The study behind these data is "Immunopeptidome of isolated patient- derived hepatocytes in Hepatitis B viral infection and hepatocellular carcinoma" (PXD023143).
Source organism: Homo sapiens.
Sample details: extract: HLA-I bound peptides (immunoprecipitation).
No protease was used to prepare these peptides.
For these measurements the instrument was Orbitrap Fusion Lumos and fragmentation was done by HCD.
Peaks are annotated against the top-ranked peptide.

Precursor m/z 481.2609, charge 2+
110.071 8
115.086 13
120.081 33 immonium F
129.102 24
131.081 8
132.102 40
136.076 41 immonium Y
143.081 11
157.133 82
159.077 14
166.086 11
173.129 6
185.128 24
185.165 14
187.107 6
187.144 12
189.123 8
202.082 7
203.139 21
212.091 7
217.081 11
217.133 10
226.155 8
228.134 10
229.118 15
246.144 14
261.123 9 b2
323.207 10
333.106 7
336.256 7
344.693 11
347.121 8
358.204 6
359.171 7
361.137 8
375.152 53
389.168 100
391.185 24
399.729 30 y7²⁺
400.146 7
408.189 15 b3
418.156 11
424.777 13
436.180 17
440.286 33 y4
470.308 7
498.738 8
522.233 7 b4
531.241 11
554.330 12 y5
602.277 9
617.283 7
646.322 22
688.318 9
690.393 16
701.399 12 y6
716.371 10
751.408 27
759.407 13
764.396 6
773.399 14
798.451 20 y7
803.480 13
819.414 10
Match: YPFNPPKV [probable, 95%]
Modified residues: none; Error: +0.4 ppm